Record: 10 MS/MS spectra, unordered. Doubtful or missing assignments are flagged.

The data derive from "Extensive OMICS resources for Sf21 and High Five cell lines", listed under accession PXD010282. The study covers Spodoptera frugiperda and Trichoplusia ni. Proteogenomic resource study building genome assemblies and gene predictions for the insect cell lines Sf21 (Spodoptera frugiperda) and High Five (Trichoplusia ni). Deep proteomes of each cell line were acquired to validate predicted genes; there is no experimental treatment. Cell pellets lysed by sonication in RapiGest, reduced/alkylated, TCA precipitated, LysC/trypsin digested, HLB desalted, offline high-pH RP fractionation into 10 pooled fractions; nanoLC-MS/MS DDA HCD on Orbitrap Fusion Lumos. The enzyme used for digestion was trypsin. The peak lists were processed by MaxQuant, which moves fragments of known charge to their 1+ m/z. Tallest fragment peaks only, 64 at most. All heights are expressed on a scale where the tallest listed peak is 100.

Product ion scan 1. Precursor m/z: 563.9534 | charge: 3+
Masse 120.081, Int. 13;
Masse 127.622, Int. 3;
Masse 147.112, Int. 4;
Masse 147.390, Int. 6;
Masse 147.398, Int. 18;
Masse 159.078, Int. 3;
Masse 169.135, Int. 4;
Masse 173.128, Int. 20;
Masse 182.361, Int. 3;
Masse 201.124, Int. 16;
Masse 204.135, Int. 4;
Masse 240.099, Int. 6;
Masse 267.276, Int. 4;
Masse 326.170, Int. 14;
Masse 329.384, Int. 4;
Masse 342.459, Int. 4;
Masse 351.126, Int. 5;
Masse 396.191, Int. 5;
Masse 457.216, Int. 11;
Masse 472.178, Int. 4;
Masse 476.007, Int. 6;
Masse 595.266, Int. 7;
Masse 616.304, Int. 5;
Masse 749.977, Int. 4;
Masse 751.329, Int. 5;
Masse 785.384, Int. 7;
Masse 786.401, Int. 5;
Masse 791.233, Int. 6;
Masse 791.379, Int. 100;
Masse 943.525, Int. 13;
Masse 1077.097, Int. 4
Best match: SLIDNNQIPVEMMGK at M+1 [tentative]; else SLIDNDKIPVEMMGK [tentative]
Precursor neutral mass: 1688.838 Da (M+1 peak)
Peak identities, assuming the first: 147.112 y(1) | 173.128 a(2) | 201.124 b(2) | 204.135 y(2) | 326.170 int PVE | 396.191 y(7)++ | 472.178 int DNNQ | 595.266 y(5) | 785.384 b(7) | 791.379 y(7)

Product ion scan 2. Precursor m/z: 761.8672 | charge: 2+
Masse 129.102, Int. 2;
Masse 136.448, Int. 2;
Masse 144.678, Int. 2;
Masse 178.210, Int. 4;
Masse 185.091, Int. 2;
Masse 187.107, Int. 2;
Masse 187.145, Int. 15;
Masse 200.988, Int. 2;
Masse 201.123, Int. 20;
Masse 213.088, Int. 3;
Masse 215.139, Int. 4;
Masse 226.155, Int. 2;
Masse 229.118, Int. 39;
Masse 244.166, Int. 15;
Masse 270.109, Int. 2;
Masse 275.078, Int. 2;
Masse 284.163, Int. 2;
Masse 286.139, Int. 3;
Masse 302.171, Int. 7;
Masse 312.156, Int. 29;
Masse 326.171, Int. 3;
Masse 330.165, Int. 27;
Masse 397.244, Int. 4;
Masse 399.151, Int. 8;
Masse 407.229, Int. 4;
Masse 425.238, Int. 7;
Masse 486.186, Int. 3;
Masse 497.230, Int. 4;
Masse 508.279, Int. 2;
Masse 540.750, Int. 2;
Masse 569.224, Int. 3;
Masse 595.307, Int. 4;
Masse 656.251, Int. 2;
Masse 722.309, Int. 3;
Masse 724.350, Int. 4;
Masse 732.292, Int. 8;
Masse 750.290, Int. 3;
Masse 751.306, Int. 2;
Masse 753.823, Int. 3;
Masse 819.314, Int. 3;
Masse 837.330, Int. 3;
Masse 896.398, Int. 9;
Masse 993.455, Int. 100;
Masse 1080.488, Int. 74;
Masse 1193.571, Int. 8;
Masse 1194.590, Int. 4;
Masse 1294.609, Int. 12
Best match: VETISPGDESTYPK [firm]
Modifications: none
Monoisotopic mass: 1521.7199 Da
Precursor neutral mass: 1521.720 Da
Cleavage: one end was not made by the enzyme
Peak identities: 129.102 y(1)-H2O | 185.091 int SP | 187.145 int TI-CO | 201.123 a(2) | 215.139 int TI | 226.155 y(2)-H2O | 229.118 b(2) | 244.166 y(2) | 270.109 int PGD | 302.171 a(3) | 312.156 b(3)-H2O | 330.165 b(3) | 399.151 int PGDE | 407.229 y(3) | 425.238 b(4)-H2O | 486.186 int PGDES | 497.230 y(9)++ | 508.279 y(4) | 540.750 y(10)++ | 595.307 y(5) | 724.350 y(6) | 896.398 y(8) | 993.455 y(9) | 1080.488 y(10) | 1193.571 y(11) | 1294.609 y(12)

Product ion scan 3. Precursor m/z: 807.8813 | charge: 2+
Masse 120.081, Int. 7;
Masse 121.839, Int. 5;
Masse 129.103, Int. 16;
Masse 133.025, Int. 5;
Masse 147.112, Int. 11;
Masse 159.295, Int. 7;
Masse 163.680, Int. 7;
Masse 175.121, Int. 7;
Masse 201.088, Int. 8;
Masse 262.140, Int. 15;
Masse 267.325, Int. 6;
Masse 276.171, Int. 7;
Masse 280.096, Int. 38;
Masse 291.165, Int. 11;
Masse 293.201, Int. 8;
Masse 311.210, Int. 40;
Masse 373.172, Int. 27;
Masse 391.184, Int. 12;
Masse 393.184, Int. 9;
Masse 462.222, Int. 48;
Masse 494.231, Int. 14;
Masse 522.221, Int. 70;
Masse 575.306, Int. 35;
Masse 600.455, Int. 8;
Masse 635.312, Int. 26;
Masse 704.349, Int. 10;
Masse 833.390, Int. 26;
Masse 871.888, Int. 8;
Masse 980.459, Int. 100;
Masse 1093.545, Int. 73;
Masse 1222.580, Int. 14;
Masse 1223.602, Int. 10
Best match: KC[Trioxidation]LELFEELAEDK [tentative]
Precursor neutral mass: 1613.748 Da
Peak identities: 120.081 immonium F | 129.103 y(1)-H2O | 147.112 y(1) | 201.088 int AE | 262.140 y(2) | 280.096 b(2) | 373.172 y(3)-H2O | 391.184 y(3) | 393.184 b(3) | 462.222 y(4) | 494.231 a(4) | 522.221 b(4) | 575.306 y(5) | 635.312 b(5) | 704.349 y(6) | 833.390 y(7) | 980.459 y(8) | 1093.545 y(9) | 1222.580 y(10)

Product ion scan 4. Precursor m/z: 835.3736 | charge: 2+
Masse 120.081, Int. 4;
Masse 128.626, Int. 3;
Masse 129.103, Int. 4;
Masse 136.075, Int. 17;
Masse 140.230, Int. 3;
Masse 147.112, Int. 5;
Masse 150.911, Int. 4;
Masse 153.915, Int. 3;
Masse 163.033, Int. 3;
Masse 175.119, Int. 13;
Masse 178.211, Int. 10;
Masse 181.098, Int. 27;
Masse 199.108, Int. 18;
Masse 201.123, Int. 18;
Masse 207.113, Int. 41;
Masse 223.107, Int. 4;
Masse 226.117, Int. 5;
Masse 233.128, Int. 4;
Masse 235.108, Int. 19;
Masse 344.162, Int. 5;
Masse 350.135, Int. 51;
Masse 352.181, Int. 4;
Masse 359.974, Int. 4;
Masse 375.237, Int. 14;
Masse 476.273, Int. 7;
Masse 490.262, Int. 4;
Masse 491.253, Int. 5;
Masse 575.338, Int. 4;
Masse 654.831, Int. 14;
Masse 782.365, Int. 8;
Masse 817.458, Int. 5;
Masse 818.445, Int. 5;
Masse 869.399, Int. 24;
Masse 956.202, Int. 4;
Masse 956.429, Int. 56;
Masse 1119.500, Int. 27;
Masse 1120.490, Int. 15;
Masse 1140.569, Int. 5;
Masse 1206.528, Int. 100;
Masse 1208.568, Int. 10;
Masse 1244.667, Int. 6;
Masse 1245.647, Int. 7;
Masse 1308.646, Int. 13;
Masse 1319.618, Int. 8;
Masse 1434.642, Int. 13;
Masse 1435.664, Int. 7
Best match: SFDISYSSYEDLSR at M+1 [firm]
Modifications: none
Monoisotopic mass: 1667.7315 Da
Species: Trichoplusia ni
Precursor neutral mass: 1668.733 Da (M+1 peak)
Peak identities: 120.081 immonium F | 136.075 immonium Y | 175.119 y(1) | 201.123 int IS | 207.113 a(2) | 235.108 b(2) | 350.135 b(3) | 375.237 y(3) | 490.262 y(4) | 782.365 y(6) | 869.399 y(7) | 956.429 y(8) | 1119.500 y(9) | 1206.528 y(10) | 1319.618 y(11) | 1434.642 y(12)

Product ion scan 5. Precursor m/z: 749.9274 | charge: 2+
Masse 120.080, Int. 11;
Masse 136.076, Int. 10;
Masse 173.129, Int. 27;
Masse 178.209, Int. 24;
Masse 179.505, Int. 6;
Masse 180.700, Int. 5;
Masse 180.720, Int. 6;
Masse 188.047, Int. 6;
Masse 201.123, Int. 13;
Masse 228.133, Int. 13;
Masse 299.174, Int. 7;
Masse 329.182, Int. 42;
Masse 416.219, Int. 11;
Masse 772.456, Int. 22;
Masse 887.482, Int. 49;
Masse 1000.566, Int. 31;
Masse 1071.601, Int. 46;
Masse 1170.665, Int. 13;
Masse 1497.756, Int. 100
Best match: TVQVALN[Deamidated]GLDNILK [tentative]; else TVQVALN[Deamidated]GIDNILK [tentative]
Precursor neutral mass: 1497.840 Da
Peak identities, assuming the first: 173.129 a(2) | 201.123 b(2) | 228.133 int VQ | 329.182 b(3) | 772.456 y(7) | 887.482 y(8) | 1000.566 y(9) | 1071.601 y(10) | 1170.665 y(11)

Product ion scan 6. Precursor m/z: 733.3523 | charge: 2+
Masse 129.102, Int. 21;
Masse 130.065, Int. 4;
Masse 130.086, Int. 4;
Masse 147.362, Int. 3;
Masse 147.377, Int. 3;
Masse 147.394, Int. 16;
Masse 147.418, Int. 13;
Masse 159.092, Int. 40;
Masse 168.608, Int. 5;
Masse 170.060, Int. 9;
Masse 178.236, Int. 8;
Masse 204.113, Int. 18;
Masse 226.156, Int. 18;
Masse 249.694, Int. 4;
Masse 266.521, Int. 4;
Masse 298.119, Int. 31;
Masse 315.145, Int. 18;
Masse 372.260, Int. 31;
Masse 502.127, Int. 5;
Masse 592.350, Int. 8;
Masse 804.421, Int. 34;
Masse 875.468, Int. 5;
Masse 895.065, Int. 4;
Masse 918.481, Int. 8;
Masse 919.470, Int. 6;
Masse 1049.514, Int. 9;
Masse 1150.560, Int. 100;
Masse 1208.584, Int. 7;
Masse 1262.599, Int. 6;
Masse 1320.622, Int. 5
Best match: WQTMNPDGYPKK at M+1 [firm]
Modifications: none
Monoisotopic mass: 1463.6867 Da
Precursor neutral mass: 1464.690 Da (M+1 peak)
Peak identities: 129.102 y(1)-H2O | 130.086 y(1)-NH3 | 159.092 immonium W | 226.156 int PK | 298.119 b(2)-NH3 | 315.145 b(2) | 372.260 y(3) | 592.350 y(5) | 804.421 y(7) | 918.481 y(8) | 1049.514 y(9) | 1150.560 y(10)

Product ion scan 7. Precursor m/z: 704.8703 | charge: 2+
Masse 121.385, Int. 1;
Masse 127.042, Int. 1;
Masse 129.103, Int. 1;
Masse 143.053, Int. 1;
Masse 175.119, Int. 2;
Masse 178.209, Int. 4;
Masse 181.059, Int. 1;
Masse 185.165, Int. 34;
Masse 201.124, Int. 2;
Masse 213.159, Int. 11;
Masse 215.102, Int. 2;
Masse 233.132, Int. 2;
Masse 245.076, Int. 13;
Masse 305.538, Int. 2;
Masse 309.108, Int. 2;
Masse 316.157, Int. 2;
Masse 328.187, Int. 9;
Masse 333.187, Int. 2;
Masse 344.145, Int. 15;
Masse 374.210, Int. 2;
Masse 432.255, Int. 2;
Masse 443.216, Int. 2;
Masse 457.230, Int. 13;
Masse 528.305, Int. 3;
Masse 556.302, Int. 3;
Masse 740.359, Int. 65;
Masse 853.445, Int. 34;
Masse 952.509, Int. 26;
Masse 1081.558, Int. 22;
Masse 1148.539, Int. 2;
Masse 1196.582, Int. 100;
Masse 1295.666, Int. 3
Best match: VLN[Deamidated]EKQHQAANR [speculative]
Precursor neutral mass: 1407.726 Da
Peak identities: 175.119 y(1) | 185.165 a(2) | 213.159 b(2) | 245.076 int N[Deamidated]E | 328.187 b(3) | 457.230 b(4) | 952.509 y(8) | 1081.558 y(9) | 1196.582 y(10)

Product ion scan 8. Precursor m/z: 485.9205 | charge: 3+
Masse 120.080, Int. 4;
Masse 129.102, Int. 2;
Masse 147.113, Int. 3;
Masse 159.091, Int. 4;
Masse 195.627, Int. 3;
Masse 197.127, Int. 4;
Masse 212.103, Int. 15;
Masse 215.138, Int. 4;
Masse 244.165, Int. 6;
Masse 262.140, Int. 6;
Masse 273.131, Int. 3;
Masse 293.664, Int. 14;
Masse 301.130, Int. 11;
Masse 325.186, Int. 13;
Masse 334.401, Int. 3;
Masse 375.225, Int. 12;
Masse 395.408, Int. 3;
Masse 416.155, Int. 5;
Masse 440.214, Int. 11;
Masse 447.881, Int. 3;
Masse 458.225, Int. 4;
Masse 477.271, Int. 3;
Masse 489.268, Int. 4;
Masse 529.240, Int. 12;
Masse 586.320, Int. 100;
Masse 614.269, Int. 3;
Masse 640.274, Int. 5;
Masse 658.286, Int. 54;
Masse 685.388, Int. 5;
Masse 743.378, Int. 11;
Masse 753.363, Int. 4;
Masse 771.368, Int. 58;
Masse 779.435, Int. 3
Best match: HYN[Deamidated]LELVPNLDK [firm]
Modifications: deamidation on N3
Monoisotopic mass: 1454.7405 Da
Species: Trichoplusia ni
Precursor neutral mass: 1454.740 Da
Peak identities: 129.102 y(1)-H2O | 147.113 y(1) | 197.127 int VP | 212.103 int PN | 262.140 y(2) | 293.664 y(5)++ | 301.130 b(2) | 325.186 int PNL | 375.225 y(3) | 416.155 b(3) | 440.214 int PNLD | 489.268 y(4) | 529.240 b(4) | 586.320 y(5) | 640.274 b(5)-H2O | 658.286 b(5) | 685.388 y(6) | 743.378 a(6) | 753.363 b(6)-H2O | 771.368 b(6)

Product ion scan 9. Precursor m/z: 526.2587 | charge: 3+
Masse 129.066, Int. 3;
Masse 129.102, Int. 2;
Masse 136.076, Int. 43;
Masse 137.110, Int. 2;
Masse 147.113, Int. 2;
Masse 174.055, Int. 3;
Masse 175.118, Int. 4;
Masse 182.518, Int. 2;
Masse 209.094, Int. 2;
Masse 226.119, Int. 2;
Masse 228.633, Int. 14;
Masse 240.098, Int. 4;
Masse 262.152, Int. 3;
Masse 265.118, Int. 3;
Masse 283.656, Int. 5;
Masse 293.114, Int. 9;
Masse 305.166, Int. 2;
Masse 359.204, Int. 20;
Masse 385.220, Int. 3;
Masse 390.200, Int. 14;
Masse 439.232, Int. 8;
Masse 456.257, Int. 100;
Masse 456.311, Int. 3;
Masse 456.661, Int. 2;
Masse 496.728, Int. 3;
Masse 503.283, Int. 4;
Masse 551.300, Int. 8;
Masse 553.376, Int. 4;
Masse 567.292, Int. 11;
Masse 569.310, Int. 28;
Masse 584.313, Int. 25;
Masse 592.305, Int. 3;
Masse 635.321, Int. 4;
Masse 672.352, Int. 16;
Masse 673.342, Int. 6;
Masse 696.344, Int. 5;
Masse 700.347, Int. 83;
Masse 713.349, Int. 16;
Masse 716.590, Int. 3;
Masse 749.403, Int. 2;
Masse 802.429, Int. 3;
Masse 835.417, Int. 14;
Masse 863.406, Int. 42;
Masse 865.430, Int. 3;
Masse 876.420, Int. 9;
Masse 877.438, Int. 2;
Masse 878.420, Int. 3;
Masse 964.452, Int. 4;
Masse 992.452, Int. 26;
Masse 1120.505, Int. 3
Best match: DRLPSMYEQPPSR at M+1 [firm]
Modifications: none
Monoisotopic mass: 1574.7511 Da
Species: Trichoplusia ni
Precursor neutral mass: 1575.754 Da (M+1 peak)
Peak identities: 136.076 immonium Y | 175.118 y(1) | 226.119 int QP | 228.633 y(4)++ | 262.152 y(2) | 265.118 int YE-CO | 283.656 y(5)-H2O++ | 293.114 int YE | 359.204 y(3) | 385.220 b(3) | 439.232 y(4)-NH3 | 456.257 y(4) | 496.728 b(8)++ | 551.300 b(5)-H2O | 567.292 y(5)-NH3 | 569.310 b(5) | 584.313 y(5) | 672.352 a(6) | 696.344 y(6)-NH3 | 700.347 b(6) | 713.349 y(6) | 835.417 a(7) | 863.406 b(7) | 876.420 y(7) | 964.452 a(8) | 992.452 b(8) | 1120.505 b(9)

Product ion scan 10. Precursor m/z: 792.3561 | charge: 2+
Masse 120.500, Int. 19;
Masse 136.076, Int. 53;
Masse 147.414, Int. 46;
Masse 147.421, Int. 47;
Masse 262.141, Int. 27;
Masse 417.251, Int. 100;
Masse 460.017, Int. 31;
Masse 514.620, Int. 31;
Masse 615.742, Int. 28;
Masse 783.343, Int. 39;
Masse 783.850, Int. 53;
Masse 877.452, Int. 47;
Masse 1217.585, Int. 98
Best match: YSDPDQSAVNIMDK at M+1 [tentative]
Precursor neutral mass: 1582.698 Da (M+1 peak)
Peak identities: 136.076 immonium Y | 262.141 y(2) | 783.343 p-NH3++ | 783.850 p-NH3++ 13C | 877.452 y(8) | 1217.585 y(11)